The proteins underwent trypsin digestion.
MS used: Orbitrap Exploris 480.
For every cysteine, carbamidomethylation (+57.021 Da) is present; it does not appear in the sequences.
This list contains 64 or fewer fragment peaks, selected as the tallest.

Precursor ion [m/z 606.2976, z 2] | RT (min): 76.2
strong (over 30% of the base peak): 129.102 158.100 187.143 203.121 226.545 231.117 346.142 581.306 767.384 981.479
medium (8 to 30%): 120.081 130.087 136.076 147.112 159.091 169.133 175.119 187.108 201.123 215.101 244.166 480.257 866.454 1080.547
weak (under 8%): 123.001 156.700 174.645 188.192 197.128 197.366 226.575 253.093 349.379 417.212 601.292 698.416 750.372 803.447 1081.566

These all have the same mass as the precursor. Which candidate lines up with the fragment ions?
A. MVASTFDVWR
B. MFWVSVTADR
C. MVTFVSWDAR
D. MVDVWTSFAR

MVDVWTSFAR, candidate D.

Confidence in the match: 0.99
Fragment ions: 203.121 [a2] | 981.479 [y8] | 767.384 [y6] | 346.142 [b3] | 581.306 [y5] | 231.117 [b2] | 120.081 [F immonium] | 866.454 [y7] | 1080.547 [y9] | 175.119 [y1] | 187.108 [VD-CO internal] | 159.091 [W immonium] | 480.257 [y4] | 215.101 [VD internal]